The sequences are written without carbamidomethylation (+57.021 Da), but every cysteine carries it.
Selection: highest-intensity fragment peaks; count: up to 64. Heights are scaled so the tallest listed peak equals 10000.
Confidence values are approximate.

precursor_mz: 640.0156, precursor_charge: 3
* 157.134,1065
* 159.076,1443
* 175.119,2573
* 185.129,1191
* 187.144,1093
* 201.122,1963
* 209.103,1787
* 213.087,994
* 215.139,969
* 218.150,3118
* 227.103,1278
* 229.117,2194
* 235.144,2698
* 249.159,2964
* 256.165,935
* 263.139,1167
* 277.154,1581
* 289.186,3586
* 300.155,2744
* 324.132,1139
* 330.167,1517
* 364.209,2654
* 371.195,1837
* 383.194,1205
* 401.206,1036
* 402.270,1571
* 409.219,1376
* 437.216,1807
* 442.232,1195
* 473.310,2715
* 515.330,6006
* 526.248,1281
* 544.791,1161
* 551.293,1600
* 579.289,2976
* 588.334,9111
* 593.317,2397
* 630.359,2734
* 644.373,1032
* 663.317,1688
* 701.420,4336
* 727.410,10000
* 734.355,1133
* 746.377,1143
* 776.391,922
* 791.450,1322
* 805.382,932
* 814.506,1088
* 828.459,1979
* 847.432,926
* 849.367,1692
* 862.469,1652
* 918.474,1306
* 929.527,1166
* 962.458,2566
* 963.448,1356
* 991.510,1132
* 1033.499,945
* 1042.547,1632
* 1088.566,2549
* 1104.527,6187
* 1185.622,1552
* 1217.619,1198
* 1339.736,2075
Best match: AALDAHPELADLLN(deam)ALAAK
Probability: 99%
Molecular formula: C85H140N22O28 | Mass error: +2.2 ppm | Share of listed intensity explained: 42% | Backbone bonds with an ion: 14 of 18 | Measured neutral mass: 1917.025 Da | Order not shown by the fragments: A1-L3, P7-E8, A18-K19
Annotated peaks:
y2 218.150
y3 289.186
y4 402.270
y5 473.310
y6 588.334
y7 701.420
y8 814.506
y9 929.527
y13 1339.736
b3 256.165
b4 371.195
b5 442.232
b6 579.289
b8 805.382
b9 918.474
b11 1104.527
b12 1217.619
y2-NH3 201.122
a6 551.293
internal ALD 300.155
internal DAH 324.132
internal LDAH 437.216
internal PELAD 526.248

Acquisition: Organism(s): Cupriavidus metallidurans CH34. Sample details: medium: Tris-buffered mineral salt medium with sodium gluconate. Digested with trypsin. Spectra were recorded on Orbitrap Exploris 480 using HCD fragmentation.